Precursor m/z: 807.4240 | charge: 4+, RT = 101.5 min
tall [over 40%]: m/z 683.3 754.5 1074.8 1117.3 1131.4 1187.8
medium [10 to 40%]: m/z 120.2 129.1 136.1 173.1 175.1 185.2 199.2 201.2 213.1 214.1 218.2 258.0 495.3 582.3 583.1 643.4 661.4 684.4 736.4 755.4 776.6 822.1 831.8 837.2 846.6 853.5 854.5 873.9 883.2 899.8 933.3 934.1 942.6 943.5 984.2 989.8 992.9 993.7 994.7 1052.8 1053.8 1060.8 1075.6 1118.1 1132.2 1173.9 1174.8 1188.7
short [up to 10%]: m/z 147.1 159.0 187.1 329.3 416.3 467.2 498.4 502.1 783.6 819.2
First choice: FNEDDRLLSLNVVRPDTYLLVATSGGYAK
How sure: 90%
Theoretical neutral mass: 3225.6670 Da
Error: -0.0 ppm
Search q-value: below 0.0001
Measured neutral mass: 3225.667 Da
Order not fixed by the main ion series: F1-D16, V21-A22, G25-Y27
Peak annotations: 147.1 y1, 218.2 y2, 495.3 y5, 582.3 y6, 683.3 y7, 853.5 y9, 942.6 b16 2+, 992.9 b17 2+, 1074.8 b18 2+, 1131.4 b19 2+, 1187.8 b20 2+, 129.1 y1-H2O, 984.2 b17-H2O 2+, 754.5 y8 or b19 3+, 136.1 immonium Y, 684.4 y7 isotope, 854.5 y9 isotope

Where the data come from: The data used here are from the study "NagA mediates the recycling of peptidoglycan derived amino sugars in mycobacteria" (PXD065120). Sample species: Mycolicibacterium smegmatis. Whole-cell proteomics of Mycobacterium smegmatis wild type and a nagA deletion mutant grown in 7H9 medium to mid-exponential phase. The study asks how loss of the GlcNAc-6-P deacetylase NagA changes cell wall related protein abundance. Conditions of this sample: material: whole cells; medium: Middlebrook 7H9; time: mid-exponential phase (OD600 0.8); genotype: wild type. Peptides were generated by digestion with trypsin. Mass spectrometer used: Orbitrap Fusion. Fragment m/z values are accurate only to about 0.5.